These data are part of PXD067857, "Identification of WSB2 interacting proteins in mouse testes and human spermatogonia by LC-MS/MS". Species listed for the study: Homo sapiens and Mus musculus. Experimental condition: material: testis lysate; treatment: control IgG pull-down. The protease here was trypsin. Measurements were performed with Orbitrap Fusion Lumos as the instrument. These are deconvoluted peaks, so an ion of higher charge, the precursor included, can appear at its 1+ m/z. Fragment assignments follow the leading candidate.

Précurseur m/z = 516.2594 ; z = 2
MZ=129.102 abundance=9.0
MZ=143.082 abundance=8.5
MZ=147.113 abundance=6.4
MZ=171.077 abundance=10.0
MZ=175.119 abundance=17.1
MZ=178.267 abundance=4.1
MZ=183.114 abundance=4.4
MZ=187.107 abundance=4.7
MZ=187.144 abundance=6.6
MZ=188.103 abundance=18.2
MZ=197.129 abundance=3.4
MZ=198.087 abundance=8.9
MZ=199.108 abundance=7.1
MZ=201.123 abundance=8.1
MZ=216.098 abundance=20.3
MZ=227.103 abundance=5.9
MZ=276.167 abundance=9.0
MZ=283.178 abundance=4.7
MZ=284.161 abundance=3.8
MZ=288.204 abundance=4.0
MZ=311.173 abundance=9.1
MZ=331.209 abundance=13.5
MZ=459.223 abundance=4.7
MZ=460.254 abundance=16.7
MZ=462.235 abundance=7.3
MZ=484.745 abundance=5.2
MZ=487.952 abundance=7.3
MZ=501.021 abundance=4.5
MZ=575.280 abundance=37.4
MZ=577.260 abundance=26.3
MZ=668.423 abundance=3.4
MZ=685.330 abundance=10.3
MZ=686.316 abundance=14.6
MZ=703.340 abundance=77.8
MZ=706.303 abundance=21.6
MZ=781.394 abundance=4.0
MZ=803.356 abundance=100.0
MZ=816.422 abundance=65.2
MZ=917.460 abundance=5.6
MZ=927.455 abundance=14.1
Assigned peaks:
y1 +R: 175.119
y2 +K(fo): 331.209
y3 +E: 460.254
y4 +D: 575.280
y5 +Q: 703.340
y6 +L: 816.422
b2 +NT: 216.098
y5-H2O: 685.330
y5-NH3: 686.316
b2-H2O: 198.087
b3-H2O: 311.173
a2: 188.103
Possible sequences:
* NTLQDEK(fo)R, probable
Molecular formula: C41H70N14O17; Calculated monoisotopic mass: 1030.5043 Da; Precursor mass error: -0.1 ppm; Intensity explained: 50%; Backbone bonds with an ion: 6 of 7; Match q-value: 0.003; Taxon: Mus musculus; Measured neutral mass: 1030.504 Da; Order not shown by the fragments: N1-T2